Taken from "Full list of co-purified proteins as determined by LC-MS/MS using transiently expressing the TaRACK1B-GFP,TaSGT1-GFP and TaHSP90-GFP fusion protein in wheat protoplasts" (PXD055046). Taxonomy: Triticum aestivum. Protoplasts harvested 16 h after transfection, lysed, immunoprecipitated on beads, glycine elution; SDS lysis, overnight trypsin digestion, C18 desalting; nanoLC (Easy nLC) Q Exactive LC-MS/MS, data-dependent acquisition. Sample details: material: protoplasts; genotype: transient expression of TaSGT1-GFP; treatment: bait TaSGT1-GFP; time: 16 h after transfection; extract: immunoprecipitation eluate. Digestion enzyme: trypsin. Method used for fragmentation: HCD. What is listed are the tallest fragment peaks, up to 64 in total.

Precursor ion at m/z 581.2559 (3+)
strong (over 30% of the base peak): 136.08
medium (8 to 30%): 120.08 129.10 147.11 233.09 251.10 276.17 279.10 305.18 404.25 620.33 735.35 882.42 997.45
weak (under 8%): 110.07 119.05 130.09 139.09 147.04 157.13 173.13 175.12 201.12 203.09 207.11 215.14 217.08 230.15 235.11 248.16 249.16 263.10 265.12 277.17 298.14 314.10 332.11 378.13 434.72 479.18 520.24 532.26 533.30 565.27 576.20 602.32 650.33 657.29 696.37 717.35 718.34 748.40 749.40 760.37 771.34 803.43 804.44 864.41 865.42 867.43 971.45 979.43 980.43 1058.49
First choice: M[Oxidation]MEYLSSLNHEDTR (confidence 60%) or MM[Oxidation]EYLSSLNHEDTR (confidence 35%)
Measured neutral mass: 1740.746 Da
Ion assignments for the first candidate: [(175.12, "y1"), (276.17, "y2"), (520.24, "y4"), (657.29, "y5"), (771.34, "y6"), (971.45, "y8"), (1058.49, "y9"), (110.07, "immonium H"), (136.08, "immonium Y")]
Probable co-eluting peptide: YDFDSEVGTK, 2+, precursor 580.76. Ions: y1 147.11, y2 248.16, b2 279.10, y3 305.18, y4 404.25, y6 620.33, y7 735.35, y8 882.42, y9 997.45